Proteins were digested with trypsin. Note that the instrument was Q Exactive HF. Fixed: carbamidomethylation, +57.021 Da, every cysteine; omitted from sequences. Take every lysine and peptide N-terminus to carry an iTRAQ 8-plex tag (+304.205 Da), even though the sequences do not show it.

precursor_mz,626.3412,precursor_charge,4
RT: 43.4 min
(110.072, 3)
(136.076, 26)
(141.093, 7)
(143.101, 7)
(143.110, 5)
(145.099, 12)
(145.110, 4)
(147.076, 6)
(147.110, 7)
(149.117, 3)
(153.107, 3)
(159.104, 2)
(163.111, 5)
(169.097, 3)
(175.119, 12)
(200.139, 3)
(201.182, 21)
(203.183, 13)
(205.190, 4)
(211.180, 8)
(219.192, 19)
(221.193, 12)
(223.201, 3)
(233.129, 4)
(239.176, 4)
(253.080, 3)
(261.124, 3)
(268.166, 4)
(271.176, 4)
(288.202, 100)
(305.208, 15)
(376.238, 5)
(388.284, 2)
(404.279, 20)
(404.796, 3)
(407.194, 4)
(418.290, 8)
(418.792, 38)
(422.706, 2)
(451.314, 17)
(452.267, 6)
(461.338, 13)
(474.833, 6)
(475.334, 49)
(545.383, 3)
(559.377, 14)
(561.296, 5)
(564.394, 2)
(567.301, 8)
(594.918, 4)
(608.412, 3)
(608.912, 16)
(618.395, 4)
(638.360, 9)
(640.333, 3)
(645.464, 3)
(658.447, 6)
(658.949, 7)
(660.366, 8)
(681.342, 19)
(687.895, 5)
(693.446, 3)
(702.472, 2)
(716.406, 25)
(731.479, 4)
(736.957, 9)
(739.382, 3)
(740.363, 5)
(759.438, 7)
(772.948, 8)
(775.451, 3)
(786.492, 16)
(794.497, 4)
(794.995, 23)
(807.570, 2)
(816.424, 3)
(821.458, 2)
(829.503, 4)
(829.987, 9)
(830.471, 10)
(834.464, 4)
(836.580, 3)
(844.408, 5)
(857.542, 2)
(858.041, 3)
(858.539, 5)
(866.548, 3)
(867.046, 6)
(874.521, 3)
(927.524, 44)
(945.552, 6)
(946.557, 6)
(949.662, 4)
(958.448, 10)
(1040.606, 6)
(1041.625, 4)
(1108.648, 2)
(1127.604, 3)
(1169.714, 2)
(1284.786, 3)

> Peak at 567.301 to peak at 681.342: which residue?
The two peaks differ by 114.041; this matches asparagine (N), residue mass 114.043.

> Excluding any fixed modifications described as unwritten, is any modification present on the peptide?
No reportable modification.

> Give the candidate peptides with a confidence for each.
FDNYNLGVVRPDDELK [99%]

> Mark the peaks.
* 136.076 = imm(Y)
* 305.208 = intact tag
* 451.314 = y1
* 564.394 = y2
* 567.301 = b2
* 638.360 = y8^2
* 681.342 = b3
* 687.895 = y9^2
* 693.446 = y3
* 716.406 = y10^2
* 772.948 = y11^2
* 821.458 = y12-17^2
* 844.408 = b4
* 958.448 = b5